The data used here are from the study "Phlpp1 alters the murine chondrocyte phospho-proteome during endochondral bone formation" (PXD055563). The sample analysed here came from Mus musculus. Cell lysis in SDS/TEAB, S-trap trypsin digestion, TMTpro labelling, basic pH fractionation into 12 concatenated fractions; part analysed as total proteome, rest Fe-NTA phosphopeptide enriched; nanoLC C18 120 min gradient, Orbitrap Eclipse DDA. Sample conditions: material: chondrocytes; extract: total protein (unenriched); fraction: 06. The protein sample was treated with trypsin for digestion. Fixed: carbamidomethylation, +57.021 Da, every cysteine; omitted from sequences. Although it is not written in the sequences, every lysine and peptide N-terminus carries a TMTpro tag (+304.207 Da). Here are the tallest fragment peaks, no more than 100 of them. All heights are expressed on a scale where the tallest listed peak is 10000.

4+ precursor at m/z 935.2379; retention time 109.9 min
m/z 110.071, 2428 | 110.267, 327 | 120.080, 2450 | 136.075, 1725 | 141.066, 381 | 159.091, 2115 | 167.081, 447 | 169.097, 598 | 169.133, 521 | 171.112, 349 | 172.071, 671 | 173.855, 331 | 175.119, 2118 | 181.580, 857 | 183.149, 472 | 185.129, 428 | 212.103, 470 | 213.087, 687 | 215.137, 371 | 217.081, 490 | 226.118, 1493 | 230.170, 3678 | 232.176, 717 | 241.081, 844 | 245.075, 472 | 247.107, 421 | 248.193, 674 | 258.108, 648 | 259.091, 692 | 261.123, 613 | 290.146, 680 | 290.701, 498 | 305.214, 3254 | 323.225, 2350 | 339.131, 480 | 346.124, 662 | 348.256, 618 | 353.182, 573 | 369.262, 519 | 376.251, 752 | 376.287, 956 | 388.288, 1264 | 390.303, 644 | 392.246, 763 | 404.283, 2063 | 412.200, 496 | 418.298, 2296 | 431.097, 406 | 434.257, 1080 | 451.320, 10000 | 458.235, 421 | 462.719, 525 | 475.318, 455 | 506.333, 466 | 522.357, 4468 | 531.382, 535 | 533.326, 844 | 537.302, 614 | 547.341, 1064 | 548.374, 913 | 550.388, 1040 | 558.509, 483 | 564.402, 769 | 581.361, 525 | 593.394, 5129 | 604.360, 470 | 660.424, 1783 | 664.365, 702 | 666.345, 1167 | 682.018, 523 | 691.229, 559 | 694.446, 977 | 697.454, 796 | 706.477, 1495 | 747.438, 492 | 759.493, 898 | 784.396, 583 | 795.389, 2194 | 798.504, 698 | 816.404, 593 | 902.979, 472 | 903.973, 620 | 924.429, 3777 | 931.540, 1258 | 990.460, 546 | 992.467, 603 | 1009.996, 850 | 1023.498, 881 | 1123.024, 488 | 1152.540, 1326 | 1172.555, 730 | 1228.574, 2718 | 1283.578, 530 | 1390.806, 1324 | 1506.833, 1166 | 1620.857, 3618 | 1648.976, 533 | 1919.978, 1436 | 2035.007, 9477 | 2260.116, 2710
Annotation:
ion	m/z
y1	451.320
y2	522.357
y3	593.394
y4	706.477
b1	404.283
b2	533.326
b3	664.365
b6	1390.806
b8	1620.857
b11	1919.978
b12	2035.007
b14	2260.116
a1	376.287
internal SEE	346.124
internal PQW	412.200
F immonium	120.080
W immonium	159.091
tag ion	305.214
Rank 1: VEMFFKDDANNDPQWSEEQLIAAK
Est. probability: 99%
Competing matches: -
Precursor mass error: -0.1 ppm | Intensity explained: 42% | Bond coverage: 12 of 23 | Organism: Mus musculus | Observed mass: 3736.922 Da